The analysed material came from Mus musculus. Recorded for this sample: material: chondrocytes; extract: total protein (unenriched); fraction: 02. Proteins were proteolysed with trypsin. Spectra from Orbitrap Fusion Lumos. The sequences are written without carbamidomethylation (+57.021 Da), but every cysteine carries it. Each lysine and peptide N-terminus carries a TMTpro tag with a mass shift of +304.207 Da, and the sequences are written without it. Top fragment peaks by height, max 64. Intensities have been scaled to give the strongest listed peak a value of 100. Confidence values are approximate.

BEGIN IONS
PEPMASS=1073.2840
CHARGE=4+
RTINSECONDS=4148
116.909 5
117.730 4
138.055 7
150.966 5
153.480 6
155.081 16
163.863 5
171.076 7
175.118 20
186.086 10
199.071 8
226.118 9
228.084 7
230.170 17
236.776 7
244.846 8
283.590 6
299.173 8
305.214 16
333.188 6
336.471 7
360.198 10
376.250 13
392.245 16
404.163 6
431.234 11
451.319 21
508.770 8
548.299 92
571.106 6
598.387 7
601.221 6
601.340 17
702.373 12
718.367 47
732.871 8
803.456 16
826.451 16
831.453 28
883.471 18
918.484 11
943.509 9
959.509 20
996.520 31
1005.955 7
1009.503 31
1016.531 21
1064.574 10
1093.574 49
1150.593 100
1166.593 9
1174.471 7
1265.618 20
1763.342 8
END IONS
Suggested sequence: AGDP(+15.99)GLQGPAGAP(+15.99)GEKGEPGDDGPSGLDGPP(+15.99)GPQGLAGQR, probability 0.20; alternatively AGDP(+15.99)GLQGPAGAPGEKGEP(+15.99)GDDGPSGLDGPP(+15.99)GPQGLAGQR, probability 0.20
Assigned peaks (best match): 155.08 is int GP, 171.08 is int P(+15.99)G, 175.12 is y1, 186.09 is int QG, 226.12 is int PQ, 299.17 is int GLQ, 305.21 is tag ion, 360.20 is y3, 376.25 is b1, 431.23 is y4, 548.30 is b3, 601.34 is y6, 718.37 is b5, 803.46 is a6, 826.45 is y8, 831.45 is b6, 883.47 is y9, 918.48 is int P(+15.99)GEKGE, 959.51 is b7, 996.52 is y10, 1016.53 is b8, 1093.57 is y11, 1150.59 is y12, 1265.62 is y13